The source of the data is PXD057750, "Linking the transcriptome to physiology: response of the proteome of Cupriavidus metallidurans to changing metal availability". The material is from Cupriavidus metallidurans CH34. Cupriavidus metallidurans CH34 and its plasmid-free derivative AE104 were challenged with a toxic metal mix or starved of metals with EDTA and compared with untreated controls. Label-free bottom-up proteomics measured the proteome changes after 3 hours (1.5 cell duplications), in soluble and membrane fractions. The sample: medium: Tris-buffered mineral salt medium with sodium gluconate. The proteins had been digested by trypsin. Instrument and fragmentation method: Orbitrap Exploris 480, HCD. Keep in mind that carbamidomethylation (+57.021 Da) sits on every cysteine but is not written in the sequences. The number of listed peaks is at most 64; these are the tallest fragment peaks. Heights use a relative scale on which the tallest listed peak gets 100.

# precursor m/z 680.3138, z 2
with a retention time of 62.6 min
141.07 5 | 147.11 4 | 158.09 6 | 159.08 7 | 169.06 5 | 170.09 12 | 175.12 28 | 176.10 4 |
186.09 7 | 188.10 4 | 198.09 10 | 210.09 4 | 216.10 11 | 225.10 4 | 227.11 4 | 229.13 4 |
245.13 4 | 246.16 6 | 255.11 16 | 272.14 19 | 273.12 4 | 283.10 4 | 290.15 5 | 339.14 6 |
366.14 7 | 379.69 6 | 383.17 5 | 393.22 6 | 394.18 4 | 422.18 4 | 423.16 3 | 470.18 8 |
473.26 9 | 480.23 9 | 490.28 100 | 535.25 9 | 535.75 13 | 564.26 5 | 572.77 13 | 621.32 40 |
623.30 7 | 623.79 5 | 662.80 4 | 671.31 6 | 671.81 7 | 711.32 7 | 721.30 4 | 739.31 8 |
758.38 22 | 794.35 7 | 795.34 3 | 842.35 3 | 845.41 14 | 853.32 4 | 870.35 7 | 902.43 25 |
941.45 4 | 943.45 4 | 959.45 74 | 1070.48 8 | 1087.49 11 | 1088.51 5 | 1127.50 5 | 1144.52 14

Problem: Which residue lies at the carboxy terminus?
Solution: Arginine, i.e. R.

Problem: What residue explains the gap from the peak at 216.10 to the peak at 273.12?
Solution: Here the gap is 57.02, a match for glycine (G) with its residue mass of 57.02.

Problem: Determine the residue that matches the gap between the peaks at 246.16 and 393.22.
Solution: The separation is 147.06, consistent with phenylalanine (F) at residue mass 147.07.

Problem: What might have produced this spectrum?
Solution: GGTGQGGSHMPFAR (confidence 99%)

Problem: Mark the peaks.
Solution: internal GT-H2O 141.07, y_1-NH3+ 158.09, internal GT 159.08, y_1+ 175.12, internal GQ 186.09, a_3+ 188.10, b_3-H2O+ 198.09, b_3+ 216.10, internal SH 225.10, y_2-NH3+ 229.13, internal PF 245.13, y_2+ 246.16, b_4-H2O+ 255.11, b_4+ 273.12, internal GGSH 339.14, b_5-H2O+ 383.17, y_3+ 393.22, y_4-NH3+ 473.26, y_9++ 480.23, y_4+ 490.28, y_10-H2O++ 535.25, y_10-NH3++ 535.75, y_11-NH3++ 564.26, y_11++ 572.77, y_5+ 621.32, precursor-H2O++ 671.31, precursor-H2O++ 13C 671.81, a_9+ 711.32, b_9-H2O+ 721.30, b_9+ 739.31, y_6+ 758.38, a_10+ 842.35, y_7+ 845.41, b_10-NH3+ 853.32, b_10+ 870.35, y_8+ 902.43, y_9-H2O+ 941.45, y_9+ 959.45, y_10-NH3+ 1070.48, y_11-NH3+ 1127.50, y_11+ 1144.52

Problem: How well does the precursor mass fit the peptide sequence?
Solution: Theoretical m/z 680.3148; mass error -1.4 ppm.

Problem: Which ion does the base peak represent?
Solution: m/z 490.28 represents y_4+, namely the last 4 residues (PFAR), charge 1+.

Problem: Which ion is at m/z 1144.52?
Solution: That's y_11+ at m/z 1144.52, in other words the last 11 residues (GQGGSHMPFAR), charge 1+.